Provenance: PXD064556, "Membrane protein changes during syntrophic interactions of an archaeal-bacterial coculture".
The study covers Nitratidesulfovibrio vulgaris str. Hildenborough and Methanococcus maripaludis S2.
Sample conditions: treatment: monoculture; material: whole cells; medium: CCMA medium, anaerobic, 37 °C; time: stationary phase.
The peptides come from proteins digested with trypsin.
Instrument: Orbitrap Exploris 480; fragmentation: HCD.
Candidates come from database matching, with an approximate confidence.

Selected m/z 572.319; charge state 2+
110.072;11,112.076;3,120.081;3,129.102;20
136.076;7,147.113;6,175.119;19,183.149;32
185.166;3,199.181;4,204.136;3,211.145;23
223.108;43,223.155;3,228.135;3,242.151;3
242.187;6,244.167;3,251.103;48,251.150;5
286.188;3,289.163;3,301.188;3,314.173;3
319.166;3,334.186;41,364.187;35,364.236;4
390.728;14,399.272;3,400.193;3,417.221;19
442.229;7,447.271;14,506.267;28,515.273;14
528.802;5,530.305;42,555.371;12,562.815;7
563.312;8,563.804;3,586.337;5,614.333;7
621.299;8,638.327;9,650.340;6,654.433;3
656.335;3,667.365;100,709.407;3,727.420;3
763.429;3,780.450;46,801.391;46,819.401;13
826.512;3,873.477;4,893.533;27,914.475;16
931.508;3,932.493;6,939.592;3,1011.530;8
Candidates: {"SYLIHIQNR": "confident, 99%"}
Modifications: none | Intensity explained: 63% | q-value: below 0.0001 | Protein: Gamma-glutamyl:cysteine ligase YbdK (ATP-grasp superfamily) (MMP0437, Q6M035) | Position in protein: 321-329 | Precursor neutral mass: 1142.623 Da
Peak labels: imm H 110.07, imm Y 136.08, y(1) 175.12, a(2) 223.11, internal IH-28 223.16, internal IQ 242.15, b(2) 251.10, internal IH 251.15, y(2) 289.16, y(5)(2+) 334.19, b(3) 364.19, internal LIH 364.24, y(6)(2+) 390.73, y(3)-17 400.19, y(3) 417.22, y(7)(2+) 447.27, y(8)(2+) 528.80, y(4) 530.31, parent-18(2+) 563.31, parent-17(2+) 563.80, a(5) 586.34, b(5) 614.33, y(5)-17 650.34, y(5) 667.37, b(6)-18 709.41, b(6) 727.42, y(6)-17 763.43, y(6) 780.45, y(7) 893.53